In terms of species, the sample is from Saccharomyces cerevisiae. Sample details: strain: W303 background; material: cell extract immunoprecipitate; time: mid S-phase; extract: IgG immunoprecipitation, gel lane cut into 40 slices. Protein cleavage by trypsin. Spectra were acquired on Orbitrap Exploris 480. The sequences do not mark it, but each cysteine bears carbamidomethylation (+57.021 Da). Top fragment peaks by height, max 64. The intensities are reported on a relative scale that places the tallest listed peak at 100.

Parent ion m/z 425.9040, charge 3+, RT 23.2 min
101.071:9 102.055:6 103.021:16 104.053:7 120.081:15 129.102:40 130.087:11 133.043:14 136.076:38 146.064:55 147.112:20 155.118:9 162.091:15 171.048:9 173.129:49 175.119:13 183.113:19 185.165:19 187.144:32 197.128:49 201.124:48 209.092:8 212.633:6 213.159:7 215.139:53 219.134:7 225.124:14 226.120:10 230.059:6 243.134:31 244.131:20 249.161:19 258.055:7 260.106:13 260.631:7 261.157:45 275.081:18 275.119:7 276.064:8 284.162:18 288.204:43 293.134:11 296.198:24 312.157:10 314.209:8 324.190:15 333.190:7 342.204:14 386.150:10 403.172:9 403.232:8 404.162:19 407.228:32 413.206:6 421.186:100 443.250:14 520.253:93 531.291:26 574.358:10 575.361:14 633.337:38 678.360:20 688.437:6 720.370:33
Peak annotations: {"147.112": "y1", "261.157": "y2", "421.186": "y3", "520.253": "y4", "260.631": "y4(2+)", "633.337": "y5", "720.370": "y6", "243.134": "b2", "342.204": "b3", "443.250": "b4", "129.102": "y1-18", "130.087": "y1-17", "244.131": "y2-17", "404.162": "y3-17", "225.124": "b2-18", "324.190": "b3-18", "102.055": "a1", "215.139": "a2", "314.209": "a3", "133.043": "imm C(cam)"}
Candidate sequences:
  ELVTLSLVCNK 99%
PTMs: only the fixed ones
Elemental formula: C55H98N14O18S
Calculated monoisotopic mass: 1274.6904 Da
Error: -0.2 ppm
Intensity explained: 44%
Bond coverage: 9 of 10
From protein: Protein DIA2 (DIA2, Q08496)
Protein positions: 226-236
Observed mass: 1274.690 Da
Stretches of unproven order: E1-L2